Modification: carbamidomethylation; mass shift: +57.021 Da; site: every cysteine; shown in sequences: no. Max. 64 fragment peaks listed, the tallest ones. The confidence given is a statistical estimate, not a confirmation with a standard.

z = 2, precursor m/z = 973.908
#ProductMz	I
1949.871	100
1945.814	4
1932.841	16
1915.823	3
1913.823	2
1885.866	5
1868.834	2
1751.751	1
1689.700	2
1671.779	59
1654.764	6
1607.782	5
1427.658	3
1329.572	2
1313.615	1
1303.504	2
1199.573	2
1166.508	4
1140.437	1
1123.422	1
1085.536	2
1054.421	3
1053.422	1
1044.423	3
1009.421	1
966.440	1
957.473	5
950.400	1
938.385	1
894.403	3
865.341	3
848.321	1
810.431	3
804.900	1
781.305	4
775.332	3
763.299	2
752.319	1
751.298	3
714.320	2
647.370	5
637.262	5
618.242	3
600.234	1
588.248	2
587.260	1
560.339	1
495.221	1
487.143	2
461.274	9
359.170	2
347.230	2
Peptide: EMDELYLDYNDANADR
Certainty: 0.90
Competing matches: none
Modifications: none
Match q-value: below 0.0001
Order taken from the database: E1-L5, N10-R16
Marked peaks: 487.143 b4-H2O | 600.234 b5-H2O | 618.242 b5 | 763.299 b6-H2O | 775.332 y7 | 781.305 b6 | 938.385 y8 | 1009.421 b8 | 1053.422 y9 | 1166.508 y10 | 1329.572 y11

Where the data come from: Organism(s): Flavobacterium johnsoniae. Sample conditions: medium: CYE medium. enzyme=trypsin. What were the spectra measured on? timsTOF Pro.